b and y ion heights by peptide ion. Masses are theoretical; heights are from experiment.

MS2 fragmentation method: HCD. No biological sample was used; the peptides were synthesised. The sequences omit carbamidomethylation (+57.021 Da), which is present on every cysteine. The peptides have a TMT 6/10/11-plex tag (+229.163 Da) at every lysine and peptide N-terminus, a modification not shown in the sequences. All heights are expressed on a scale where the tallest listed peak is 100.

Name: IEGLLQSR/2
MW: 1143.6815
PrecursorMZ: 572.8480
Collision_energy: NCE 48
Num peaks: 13
175.12 55 y1
262.15 14 y2
343.25 32 b1
390.21 9 y3
472.30 35 b2
503.29 7 y4
529.32 100 b3
616.38 3 y5
642.40 62 b4
673.40 24 y6
755.49 10 b5
802.44 9 y7
883.55 2 b6

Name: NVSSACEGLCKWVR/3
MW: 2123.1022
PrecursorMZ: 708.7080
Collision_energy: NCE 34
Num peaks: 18
175.12 100 y1
344.21 57 b1
443.28 43 b2
460.27 14 y3
530.31 29 b3
574.33 100 y7 2+
617.35 29 b4
688.38 57 b5
718.87 14 y9 2+
797.91 29 y11 2+
832.93 43 b11 2+
841.42 43 y12 2+
848.41 14 b6
890.96 43 y13 2+
925.97 29 b12 2+
975.50 57 b13 2+
977.46 29 b7
1034.48 14 b8

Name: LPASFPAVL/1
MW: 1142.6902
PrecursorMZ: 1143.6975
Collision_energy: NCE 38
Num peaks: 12
231.17 7 y2
343.25 100 b1
399.26 12 y4
440.31 10 b2
511.34 23 b3
546.33 2 y5
598.38 46 b4
745.44 13 b5
801.45 1 y8
842.50 2 b6
913.53 4 b7
1012.60 1 b8

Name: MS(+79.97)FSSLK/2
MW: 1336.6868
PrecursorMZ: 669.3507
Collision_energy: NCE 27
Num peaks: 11
361.21 82 b1
376.28 86 y1
489.36 31 y2
528.21 73 b2
576.39 44 y3
663.42 73 y4
675.28 12 b3
762.31 9 b4
810.49 100 y5
962.43 4 b6
977.49 10 y6

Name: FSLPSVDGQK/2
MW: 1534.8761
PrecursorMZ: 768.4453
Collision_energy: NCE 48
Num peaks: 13
376.28 32 y1
377.24 74 b1
464.27 100 b2
504.33 6 y2
561.36 34 y3
577.35 19 b3
674.41 2 b4
676.38 7 y4
761.44 4 b5
775.45 3 y5
862.48 3 y6
959.54 7 y7
975.53 2 b7

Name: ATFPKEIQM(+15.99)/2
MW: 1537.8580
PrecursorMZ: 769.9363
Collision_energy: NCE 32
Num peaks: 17
166.05 3 y1
294.11 3 y2
301.21 22 b1
402.26 25 b2
495.78 1 y6 2+
502.32 11 b5 2+
549.32 33 b3
566.84 68 b6 2+
623.38 64 b7 2+
646.38 1 b4
687.41 100 b8 2+
893.50 1 y5
990.55 19 y6
1003.63 3 b5
1132.68 8 b6
1137.62 5 y7
1238.67 7 y8

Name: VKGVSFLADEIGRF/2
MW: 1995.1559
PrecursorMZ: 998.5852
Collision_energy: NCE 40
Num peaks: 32
166.09 3 y1
322.19 8 y2
329.24 26 b1
379.21 9 y3
492.29 40 y4
595.39 26 b7 2+
621.34 100 y5
630.91 12 b8 2+
686.50 22 b2
688.42 89 b9 2+
736.36 8 y6
743.52 18 b3
752.94 36 b10 2+
807.40 7 y7
809.48 4 b11 2+
834.47 7 y13 2+
838.00 3 b12 2+
842.59 12 b4
916.05 3 b13 2+
920.48 10 y8
929.62 11 b5
1067.55 6 y9
1076.69 14 b6
1154.58 9 y10
1189.77 10 b7
1253.65 3 y11
1260.81 4 b8
1310.67 14 y12
1375.83 20 b9
1504.88 4 b10
1667.93 7 y13
1674.98 3 b12

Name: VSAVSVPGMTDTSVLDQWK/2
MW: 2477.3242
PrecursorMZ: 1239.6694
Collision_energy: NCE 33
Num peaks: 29
329.24 23 b1
376.28 27 y1
416.27 20 b2
487.31 43 b3
562.36 21 y2
586.38 50 b4
673.41 100 b5
690.41 49 y3
772.48 50 b6
805.44 16 y4
853.93 3 y13 2+
869.53 1 b7
918.52 17 y5
926.55 4 b8
1057.59 3 b9
1104.63 7 y7
1158.64 1 b10
1205.67 17 y8
1273.67 5 b11
1320.70 5 y9
1421.75 6 y10
1461.75 2 b13
1552.79 3 y11
1560.81 2 b14
1609.81 3 y12
1706.86 39 y13
1788.93 3 b16
1805.93 2 y14
1892.96 5 y15

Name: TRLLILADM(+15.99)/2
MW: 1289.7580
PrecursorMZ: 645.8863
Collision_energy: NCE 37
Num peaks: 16
166.05 18 y1
281.08 16 y2
331.22 2 b1
352.12 3 y3
357.25 9 b4 2+
413.79 21 b5 2+
470.33 32 b6 2+
487.32 4 b2
505.85 25 b7 2+
563.36 100 b8 2+
600.40 3 b3
713.49 10 b4
826.57 22 b5
939.66 16 b6
1010.69 9 b7
1125.72 10 b8

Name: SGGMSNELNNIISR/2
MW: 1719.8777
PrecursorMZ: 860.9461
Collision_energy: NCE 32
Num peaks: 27
175.12 100 y1
262.15 23 y2
317.20 48 b1
374.22 15 b2
375.24 21 y3
431.25 12 b3
488.32 10 y4
562.29 35 b4
602.36 15 y5
649.32 19 b5
674.34 10 y12 2+
716.40 19 y6
763.36 27 b6
829.49 62 y7
892.40 65 b7
958.53 10 y8
1005.49 27 b8
1072.57 12 y9
1119.53 21 b9
1159.61 29 y10
1233.57 35 b10
1290.65 33 y11
1346.66 21 b11
1347.67 19 y12
1404.69 27 y13
1459.74 6 b12
1546.77 19 b13

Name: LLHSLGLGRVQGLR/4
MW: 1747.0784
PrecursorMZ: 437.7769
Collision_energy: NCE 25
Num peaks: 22
175.12 4 y1
297.20 44 b3 2+
340.72 38 b4 2+
343.25 8 b1
345.22 3 y3
393.24 8 y7 2+
397.26 4 b5 2+
425.77 5 b6 2+
431.59 6 y12 3+
449.78 8 y8 2+
456.34 48 b2
469.28 1 y13 3+
473.28 3 y4
478.29 99 y9 2+
525.33 1 b13 3+
534.84 52 y10 2+
572.35 1 y5
578.35 100 y11 2+
593.40 9 b3
646.88 1 y12 2+
680.43 3 b4
730.95 1 b12 2+

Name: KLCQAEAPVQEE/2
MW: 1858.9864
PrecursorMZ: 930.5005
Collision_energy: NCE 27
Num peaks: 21
148.06 10 y1
277.10 3 y2
405.16 25 y3
504.23 2 y4
587.43 11 b1
594.84 46 b6 2+
601.28 87 y5
630.36 100 b7 2+
672.32 21 y6
678.89 22 b8 2+
700.51 6 b2
728.42 57 b9 2+
792.45 55 b10 2+
801.36 1 y7
856.97 44 b11 2+
860.54 3 b3
988.60 6 b4
1059.64 8 b5
1188.68 26 b6
1259.72 50 b7
1455.84 7 b9

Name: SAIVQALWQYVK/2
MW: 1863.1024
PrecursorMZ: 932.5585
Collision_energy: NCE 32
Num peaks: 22
317.20 24 b1
376.28 98 y1
388.24 56 b2
475.34 45 y2
501.32 99 b3
600.39 81 b4
638.41 60 y3
728.45 72 b5
766.47 55 y4
799.49 82 b6
912.57 100 b7
952.55 82 y5
1065.63 47 y6
1098.65 33 b8
1136.67 48 y7
1226.71 31 b9
1264.73 52 y8
1363.79 47 y9
1389.77 21 b10
1476.88 13 y10
1488.84 22 b11
1547.91 11 y11

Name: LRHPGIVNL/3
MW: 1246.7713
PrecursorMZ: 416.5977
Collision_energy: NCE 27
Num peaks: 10
132.10 11 y1
246.14 4 y2
318.71 4 b3 2+
367.24 1 b4 2+
395.75 15 b5 2+
452.29 60 b6 2+
499.36 1 b2
501.82 46 b7 2+
558.85 100 b8 2+
636.41 2 b3